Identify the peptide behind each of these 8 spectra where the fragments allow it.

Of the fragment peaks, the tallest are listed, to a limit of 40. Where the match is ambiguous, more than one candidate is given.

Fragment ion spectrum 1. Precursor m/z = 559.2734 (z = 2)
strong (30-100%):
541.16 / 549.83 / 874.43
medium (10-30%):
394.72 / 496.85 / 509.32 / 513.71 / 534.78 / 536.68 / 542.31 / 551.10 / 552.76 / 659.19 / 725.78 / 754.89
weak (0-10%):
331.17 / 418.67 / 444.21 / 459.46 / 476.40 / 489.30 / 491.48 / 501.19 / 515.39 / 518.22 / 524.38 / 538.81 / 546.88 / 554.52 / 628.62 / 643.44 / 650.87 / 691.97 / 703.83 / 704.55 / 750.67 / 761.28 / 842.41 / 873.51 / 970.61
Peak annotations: nothing assigned
Proposed sequence: unknown

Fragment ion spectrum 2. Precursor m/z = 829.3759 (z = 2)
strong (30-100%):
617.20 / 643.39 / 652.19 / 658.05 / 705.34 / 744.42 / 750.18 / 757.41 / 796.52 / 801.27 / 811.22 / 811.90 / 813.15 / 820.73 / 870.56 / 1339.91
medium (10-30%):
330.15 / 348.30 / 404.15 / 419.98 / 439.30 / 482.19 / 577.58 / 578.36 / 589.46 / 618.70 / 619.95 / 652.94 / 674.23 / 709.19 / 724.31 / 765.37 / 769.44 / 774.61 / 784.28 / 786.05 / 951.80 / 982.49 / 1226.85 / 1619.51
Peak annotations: nothing assigned
Proposed sequence: no peptide assigned

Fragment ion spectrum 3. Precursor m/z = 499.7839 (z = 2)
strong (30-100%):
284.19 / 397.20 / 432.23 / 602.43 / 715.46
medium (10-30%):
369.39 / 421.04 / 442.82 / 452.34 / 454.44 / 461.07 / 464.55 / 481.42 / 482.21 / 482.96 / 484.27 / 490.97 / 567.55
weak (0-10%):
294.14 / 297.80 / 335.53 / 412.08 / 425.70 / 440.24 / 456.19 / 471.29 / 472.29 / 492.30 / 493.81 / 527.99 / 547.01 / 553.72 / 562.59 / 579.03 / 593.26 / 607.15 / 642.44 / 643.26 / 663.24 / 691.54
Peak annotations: nothing assigned
Proposed sequence: no peptide assigned

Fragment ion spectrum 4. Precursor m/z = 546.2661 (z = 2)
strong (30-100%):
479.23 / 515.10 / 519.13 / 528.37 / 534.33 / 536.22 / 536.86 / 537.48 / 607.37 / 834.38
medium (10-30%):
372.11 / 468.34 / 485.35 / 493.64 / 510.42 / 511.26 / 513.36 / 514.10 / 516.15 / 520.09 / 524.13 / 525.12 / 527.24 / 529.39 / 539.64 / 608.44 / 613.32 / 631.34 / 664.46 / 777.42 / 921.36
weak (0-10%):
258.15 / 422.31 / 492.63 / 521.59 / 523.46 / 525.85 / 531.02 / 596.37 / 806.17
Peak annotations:
y3 422.31
y4 536.22
y5 664.46
y7 834.38
b2 258.15
parent-H2O 2+ 537.48
Proposed sequence: LK[+15.9949]P[+15.9949]GQNSC[+57.0215]R - strong
From protein: Autism susceptibility gene 2 protein (AUTS2, Q8WXX7)

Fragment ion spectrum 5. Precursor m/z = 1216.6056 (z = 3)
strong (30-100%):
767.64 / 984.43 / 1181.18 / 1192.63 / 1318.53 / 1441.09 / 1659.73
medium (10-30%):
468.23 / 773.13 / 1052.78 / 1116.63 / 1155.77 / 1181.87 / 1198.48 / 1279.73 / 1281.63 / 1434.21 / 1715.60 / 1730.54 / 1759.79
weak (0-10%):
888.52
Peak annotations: nothing assigned
Proposed sequence: unknown

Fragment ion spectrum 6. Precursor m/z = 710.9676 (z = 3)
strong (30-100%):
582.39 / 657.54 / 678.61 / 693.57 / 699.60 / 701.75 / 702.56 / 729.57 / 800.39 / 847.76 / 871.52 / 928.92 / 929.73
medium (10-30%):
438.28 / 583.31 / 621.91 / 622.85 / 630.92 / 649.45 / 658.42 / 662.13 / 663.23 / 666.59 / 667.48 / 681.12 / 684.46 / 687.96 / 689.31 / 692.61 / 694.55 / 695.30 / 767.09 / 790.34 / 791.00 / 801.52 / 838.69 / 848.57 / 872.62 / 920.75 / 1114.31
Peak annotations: nothing assigned
Proposed sequence: unassigned

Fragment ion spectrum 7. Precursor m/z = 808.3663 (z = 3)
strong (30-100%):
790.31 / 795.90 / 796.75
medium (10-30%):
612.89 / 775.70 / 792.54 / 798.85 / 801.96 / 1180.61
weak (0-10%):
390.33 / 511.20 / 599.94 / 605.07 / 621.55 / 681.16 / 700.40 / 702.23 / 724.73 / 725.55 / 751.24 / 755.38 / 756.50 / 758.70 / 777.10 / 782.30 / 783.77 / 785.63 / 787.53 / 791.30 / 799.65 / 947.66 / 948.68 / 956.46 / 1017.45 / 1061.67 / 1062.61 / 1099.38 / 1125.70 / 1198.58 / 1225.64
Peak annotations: nothing assigned
Proposed sequence: unknown

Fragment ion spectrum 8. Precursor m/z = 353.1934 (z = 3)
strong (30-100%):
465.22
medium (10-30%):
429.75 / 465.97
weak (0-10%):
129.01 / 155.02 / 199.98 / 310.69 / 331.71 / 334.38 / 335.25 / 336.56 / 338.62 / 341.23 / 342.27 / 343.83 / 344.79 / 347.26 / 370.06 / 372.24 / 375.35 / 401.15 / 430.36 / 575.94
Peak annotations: nothing assigned
Proposed sequence: no peptide assigned

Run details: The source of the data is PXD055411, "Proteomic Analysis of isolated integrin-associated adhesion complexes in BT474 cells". Organism(s): Homo sapiens. Mass spectrometer: LTQ FT. Expect fragment mass errors of up to 0.5 m/z.